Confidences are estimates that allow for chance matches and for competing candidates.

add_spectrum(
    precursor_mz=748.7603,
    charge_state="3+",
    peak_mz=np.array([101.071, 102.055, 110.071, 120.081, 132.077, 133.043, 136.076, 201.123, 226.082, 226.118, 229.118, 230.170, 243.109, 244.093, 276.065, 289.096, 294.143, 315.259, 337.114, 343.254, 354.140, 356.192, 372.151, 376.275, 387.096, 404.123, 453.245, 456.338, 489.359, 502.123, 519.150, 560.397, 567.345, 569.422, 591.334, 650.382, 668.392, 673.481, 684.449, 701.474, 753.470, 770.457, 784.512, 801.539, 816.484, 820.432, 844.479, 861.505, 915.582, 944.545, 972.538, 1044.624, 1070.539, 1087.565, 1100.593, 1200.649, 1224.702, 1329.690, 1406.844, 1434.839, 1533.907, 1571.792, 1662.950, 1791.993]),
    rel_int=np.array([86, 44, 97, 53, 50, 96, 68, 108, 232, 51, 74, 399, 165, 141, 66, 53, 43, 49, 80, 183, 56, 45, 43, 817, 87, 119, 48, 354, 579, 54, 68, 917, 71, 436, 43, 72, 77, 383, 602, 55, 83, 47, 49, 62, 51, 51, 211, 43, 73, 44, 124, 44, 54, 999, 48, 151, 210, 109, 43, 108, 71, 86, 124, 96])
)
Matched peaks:
| m/z | ion |
|---|---|
| 376.275 | y1 |
| 489.359 | y2 |
| 560.397 | y3 |
| 673.481 | y4 |
| 801.539 | y5 |
| 915.582 | y6 |
| 1044.624 | y7 |
| 343.254 | b1 |
| 456.338 | b2 |
| 569.422 | b3 |
| 684.449 | b4 |
| 844.479 | b5 |
| 972.538 | b6 |
| 1087.565 | b7 |
| 1200.649 | b8 |
| 1329.690 | b9 |
| 1571.792 | b11 |
| 784.512 | y5-NH3 |
| 1070.539 | b7-NH3 |
| 315.259 | a1 |
| 816.484 | a5 |
| 944.545 | a6 |
| 201.123 | int(LD-CO) |
| 229.118 | int(LD) |
| 243.109 | int(NQ) |
| 244.093 | int(QD) |
| 276.065 | int(DC(+57.02)) |
| 289.096 | int(C(+57.02)Q) |
| 354.140 | int(ENQ-H2O) |
| 356.192 | int(NQL) |
| 372.151 | int(ENQ) |
| 404.123 | int(DC(+57.02)Q) |
| 519.150 | int(DC(+57.02)QD) |
| 101.071 | immonium Q |
| 102.055 | immonium E |
| 133.043 | immonium C(cam) |
| 230.170 | intact tag |
Candidate peptides: {"(+229.16)-LLLDC(+57.02)QDIENQLAIK(+229.16)": "99%"}
Formula: C93[13C]8H172N22[15N]2O30S
Theoretical neutral mass: 2243.2601 Da
Mass error: -0.5 ppm
Explained intensity: 79%
Bonds covered: 14 of 14
Source protein: Nesprin-2 (SYNE2, Q8WXH0)
Position in protein: 5208-5222
Organism: Homo sapiens
Measured neutral mass: 2243.259 Da
Order not fixed by the main ion series: none

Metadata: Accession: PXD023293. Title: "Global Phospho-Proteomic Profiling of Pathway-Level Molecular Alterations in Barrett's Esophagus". Taxon: Homo sapiens. Experimental condition: material: esophageal biopsy; multiplexed: Barrett's esophagus, paired adjacent normal and non-Barrett's control biopsies. Digestion protease: trypsin. Measured on Q Exactive HF-X. Fragments with a clear isotope pattern were recalculated as singly charged ions.